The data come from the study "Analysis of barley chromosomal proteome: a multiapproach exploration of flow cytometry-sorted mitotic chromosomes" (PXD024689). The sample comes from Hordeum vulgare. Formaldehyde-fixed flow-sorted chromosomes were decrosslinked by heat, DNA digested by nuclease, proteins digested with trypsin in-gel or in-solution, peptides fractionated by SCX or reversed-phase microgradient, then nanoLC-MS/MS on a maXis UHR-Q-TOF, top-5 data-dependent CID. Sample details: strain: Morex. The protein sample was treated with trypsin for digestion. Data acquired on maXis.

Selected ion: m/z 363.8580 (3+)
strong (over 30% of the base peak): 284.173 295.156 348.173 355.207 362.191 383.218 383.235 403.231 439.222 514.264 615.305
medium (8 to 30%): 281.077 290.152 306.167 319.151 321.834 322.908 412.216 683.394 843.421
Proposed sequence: FVDLTMAHR
Match probability: 99%
Modified residues: none | Theoretical neutral mass: 1088.5437 Da | Error: +7.8 ppm | Precursor neutral mass: 1088.552 Da | Residues the ladder does not order: F1-V2, D3-L4, A7-R9
Matched peaks: y2-17 (295.156) | y3 (383.218) | y4 (514.264) | y5 (615.305) | y7 (843.421)